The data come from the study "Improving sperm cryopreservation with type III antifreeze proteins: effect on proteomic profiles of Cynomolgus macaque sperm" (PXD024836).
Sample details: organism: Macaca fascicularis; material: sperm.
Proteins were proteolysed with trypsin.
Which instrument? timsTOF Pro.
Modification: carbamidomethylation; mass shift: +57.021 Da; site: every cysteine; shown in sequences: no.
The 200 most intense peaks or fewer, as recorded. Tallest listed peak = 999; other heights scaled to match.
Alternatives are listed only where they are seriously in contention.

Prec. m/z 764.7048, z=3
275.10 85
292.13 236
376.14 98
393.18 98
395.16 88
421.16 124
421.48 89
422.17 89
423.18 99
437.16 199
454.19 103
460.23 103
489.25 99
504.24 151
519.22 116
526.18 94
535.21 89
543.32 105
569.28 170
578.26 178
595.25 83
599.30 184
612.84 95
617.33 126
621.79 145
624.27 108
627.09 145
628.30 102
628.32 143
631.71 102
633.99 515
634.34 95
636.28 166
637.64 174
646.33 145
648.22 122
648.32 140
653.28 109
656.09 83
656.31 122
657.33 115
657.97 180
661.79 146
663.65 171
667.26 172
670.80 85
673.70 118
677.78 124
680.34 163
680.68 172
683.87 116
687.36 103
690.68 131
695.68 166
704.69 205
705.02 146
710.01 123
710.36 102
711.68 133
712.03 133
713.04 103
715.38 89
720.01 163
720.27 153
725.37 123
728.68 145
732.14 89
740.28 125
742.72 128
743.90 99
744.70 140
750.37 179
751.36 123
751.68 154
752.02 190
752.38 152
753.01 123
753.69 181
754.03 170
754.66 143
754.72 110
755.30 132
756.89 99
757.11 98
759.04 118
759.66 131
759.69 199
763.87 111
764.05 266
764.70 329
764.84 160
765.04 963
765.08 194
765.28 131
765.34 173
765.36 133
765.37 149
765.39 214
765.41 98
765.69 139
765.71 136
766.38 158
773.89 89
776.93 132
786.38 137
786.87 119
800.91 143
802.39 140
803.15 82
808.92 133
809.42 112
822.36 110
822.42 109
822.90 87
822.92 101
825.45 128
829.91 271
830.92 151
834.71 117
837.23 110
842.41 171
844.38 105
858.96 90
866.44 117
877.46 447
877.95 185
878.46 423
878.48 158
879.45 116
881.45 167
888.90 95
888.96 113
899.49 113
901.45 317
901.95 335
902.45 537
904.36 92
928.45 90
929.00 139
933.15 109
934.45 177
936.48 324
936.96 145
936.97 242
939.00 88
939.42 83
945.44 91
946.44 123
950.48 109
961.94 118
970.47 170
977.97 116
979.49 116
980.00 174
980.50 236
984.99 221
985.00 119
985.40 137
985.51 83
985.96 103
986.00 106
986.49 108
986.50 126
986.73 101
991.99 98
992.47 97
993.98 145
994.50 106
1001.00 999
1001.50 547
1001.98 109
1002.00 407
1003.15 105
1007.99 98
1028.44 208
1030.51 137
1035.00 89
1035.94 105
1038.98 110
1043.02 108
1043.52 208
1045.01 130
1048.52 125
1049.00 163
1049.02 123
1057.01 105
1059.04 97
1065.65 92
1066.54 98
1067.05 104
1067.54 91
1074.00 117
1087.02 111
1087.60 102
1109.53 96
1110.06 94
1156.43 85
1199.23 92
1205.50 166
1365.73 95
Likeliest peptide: unknown
Measured neutral mass: 2291.093 Da